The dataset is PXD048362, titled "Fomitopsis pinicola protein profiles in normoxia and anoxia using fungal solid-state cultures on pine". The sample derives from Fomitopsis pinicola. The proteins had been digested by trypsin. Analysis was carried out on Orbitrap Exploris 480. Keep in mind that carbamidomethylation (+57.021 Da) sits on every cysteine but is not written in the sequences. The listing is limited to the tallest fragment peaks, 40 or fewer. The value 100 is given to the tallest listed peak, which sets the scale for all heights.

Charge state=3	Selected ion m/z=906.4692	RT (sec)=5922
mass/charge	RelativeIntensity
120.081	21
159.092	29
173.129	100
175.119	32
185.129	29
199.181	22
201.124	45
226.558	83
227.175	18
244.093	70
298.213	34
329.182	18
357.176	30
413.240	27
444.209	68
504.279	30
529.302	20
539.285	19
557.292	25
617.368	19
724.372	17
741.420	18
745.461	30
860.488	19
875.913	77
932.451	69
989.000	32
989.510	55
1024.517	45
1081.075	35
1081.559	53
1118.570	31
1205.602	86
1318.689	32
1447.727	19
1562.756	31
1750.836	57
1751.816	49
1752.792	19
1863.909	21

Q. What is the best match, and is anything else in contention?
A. SLQDIIAILGMDELSEEDKLTVER
Match probability: 0.99
Alternatives: nothing close

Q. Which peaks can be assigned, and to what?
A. 173.129 -> a2, 175.119 -> y1, 185.129 -> internal-IA, 199.181 -> internal-II-28, 201.124 -> b2, 227.175 -> internal-II, 244.093 -> internal-QD, 298.213 -> internal-IIA, 329.182 -> b3, 357.176 -> internal-LQD, 413.240 -> internal-DIIA, 444.209 -> b4, 504.279 -> y4, 529.302 -> a5, 539.285 -> b5-18, 557.292 -> b5, 617.368 -> y5, 724.372 -> y12^2+, 741.420 -> b7, 745.461 -> y6, 860.488 -> y7, 875.913 -> y15^2+, 932.451 -> y16^2+, 989.000 -> y17^2+, 989.510 -> y17^2+ M+1, 1024.517 -> y18^2+, 1118.570 -> y9, 1205.602 -> y10, 1318.689 -> y11, 1447.727 -> y12, 1562.756 -> y13, 1750.836 -> y15, 1863.909 -> y16

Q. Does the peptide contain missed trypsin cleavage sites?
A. Yes, 1: after K19.

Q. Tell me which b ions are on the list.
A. b2, b3, b4, b5 and b7.